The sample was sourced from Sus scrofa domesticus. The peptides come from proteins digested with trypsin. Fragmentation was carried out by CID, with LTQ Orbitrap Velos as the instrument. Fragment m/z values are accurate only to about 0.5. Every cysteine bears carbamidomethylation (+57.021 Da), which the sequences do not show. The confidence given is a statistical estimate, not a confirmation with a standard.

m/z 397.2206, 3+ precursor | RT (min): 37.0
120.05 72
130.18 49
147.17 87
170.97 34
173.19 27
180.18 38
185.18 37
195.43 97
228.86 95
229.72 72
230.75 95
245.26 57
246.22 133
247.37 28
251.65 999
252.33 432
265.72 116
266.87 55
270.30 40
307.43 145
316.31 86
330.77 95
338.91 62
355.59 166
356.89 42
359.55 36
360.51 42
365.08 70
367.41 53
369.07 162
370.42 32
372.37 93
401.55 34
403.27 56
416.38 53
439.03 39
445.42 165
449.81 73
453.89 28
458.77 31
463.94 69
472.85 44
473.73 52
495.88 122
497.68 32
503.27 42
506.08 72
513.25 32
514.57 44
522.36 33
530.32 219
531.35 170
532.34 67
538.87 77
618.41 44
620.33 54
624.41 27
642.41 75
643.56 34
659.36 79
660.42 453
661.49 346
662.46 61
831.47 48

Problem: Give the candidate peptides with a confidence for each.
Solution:
1. DFPAVDSVLVK [0.99]

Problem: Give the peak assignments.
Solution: 120.05 -> F immonium; 147.17 -> y1+; 246.22 -> y2+; 265.72 -> b5++; 330.77 -> y6++; 530.32 -> b5+; 660.42 -> y6+; 831.47 -> b8+

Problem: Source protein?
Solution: E3 ubiquitin-protein ligase HECTD3 (A0A480KV74), residues 664 to 674; number of other genes with the same peptide: 14.

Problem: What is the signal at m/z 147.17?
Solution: m/z 147.17 corresponds to y1+, i.e. the last residue (K), charge 1+.